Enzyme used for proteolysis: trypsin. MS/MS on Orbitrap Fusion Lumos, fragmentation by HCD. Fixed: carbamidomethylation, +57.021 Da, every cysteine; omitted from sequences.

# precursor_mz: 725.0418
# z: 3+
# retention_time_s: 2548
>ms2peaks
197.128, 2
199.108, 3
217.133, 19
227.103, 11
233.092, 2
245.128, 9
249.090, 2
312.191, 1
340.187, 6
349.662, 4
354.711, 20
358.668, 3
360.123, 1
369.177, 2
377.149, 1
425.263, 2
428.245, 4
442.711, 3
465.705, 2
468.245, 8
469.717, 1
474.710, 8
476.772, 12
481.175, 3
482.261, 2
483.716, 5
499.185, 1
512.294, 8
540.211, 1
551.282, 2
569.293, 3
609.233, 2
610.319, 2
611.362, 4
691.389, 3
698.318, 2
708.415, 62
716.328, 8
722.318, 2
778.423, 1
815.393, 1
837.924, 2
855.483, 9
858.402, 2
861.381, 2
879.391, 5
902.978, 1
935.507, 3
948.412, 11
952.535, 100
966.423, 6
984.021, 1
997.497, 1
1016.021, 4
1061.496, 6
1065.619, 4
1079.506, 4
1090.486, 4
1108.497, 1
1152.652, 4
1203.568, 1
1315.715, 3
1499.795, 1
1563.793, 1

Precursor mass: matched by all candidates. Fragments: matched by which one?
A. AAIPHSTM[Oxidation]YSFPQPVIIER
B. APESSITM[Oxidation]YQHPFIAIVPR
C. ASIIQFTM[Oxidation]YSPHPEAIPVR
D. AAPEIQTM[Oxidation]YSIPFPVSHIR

Option D. In terms of matched b and y ions, the counts are 1 for A, 0 for B, 0 for C and 20 for D.

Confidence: near certain
Explained peaks:
m/z 197.128: int PV
m/z 199.108: int PE-28
m/z 217.133: int PF-28
m/z 227.103: int PE
m/z 245.128: int PF
m/z 249.090: int TM[Oxidation]
m/z 340.187: int PEI
m/z 354.711: y6(2+)
m/z 369.177: b4
m/z 377.149: int QTM[Oxidation]
m/z 425.263: y3
m/z 428.245: y7(2+)
m/z 468.245: int PEIQ
m/z 476.772: y8(2+)
m/z 482.261: b5
m/z 499.185: int TM[Oxidation]YS
m/z 512.294: y4
m/z 540.211: int QTM[Oxidation]Y
m/z 569.293: int PEIQT
m/z 610.319: b6
m/z 611.362: y5
m/z 691.389: y6-17
m/z 708.415: y6
m/z 716.328: int PEIQTM[Oxidation]
m/z 837.924: y14-17(2+)
m/z 855.483: y7
m/z 858.402: b8
m/z 902.978: y15(2+)
m/z 935.507: y8-17
m/z 952.535: y8
m/z 984.021: y17-64(2+)
m/z 1016.021: y17(2+)
m/z 1065.619: y9
m/z 1090.486: b10-18
m/z 1108.497: b10
m/z 1152.652: y10
m/z 1203.568: b11-18
m/z 1315.715: y11
m/z 1499.795: y13-64
m/z 1563.793: y13